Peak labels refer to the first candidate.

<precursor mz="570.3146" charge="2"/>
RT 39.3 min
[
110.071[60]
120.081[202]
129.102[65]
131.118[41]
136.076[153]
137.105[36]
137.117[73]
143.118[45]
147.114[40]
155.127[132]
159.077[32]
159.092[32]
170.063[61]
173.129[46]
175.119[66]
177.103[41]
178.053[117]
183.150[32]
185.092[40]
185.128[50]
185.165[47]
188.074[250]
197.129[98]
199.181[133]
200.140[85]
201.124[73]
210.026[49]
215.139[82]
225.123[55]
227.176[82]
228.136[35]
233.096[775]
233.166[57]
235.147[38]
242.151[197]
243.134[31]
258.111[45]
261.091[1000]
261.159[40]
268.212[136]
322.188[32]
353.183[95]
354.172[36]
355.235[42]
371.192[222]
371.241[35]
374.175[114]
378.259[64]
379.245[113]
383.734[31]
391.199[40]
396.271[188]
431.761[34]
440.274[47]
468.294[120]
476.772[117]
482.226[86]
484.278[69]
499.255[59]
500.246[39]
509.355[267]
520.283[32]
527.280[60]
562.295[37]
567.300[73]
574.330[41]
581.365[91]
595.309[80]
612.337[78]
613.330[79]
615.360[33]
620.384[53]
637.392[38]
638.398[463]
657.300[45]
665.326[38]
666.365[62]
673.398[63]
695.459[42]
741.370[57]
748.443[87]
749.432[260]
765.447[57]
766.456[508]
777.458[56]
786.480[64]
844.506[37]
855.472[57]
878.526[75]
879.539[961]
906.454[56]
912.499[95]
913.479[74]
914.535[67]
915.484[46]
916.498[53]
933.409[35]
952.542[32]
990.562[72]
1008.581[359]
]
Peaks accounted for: y1 +K(+8) at 155.127, y2 +L at 268.212, y3 +Q at 396.271, y4 +I at 509.355, y5 +E at 638.398, y6 +Q at 766.456, y6++ at 383.734, y7 +L at 879.539, y7++ at 440.274, y8 +E at 1008.581, b2 +ME at 261.091, b3 +L at 374.175, y1-H2O at 137.117, y3-H2O at 378.259, y3-NH3 at 379.245, y5-H2O at 620.384, y6-H2O at 748.443, y6-NH3 at 749.432, y7-NH3++ at 431.761, a2 at 233.096, int(EL-CO) at 215.139, int(EL-H2O) at 225.123, int(LQ) at 242.151, int(EL) at 243.134, int(QE) at 258.111, int(ELQ-H2O) at 353.183, int(IQL) at 355.235, int(ELQ) at 371.192, int(LQEI) at 484.278, int(QEIQ) at 499.255
Leading candidate: MELQEIQLK(+8), 50%; MEIQEIQLK(+8), 50%
Observed mass: 1138.615 Da

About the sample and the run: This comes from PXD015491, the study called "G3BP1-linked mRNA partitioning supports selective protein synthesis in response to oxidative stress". The sample comes from Homo sapiens. Recorded for this sample: strain: PC-3; material: cells; extract: streptavidin pull-down of APEX-biotinylated proteins; silac mix: light empty-vector APEX control and heavy APEX-G3BP1. The peptides come from proteins digested with trypsin. The peptide ions were fragmented by HCD; the mass spectrometer was Orbitrap Fusion Lumos.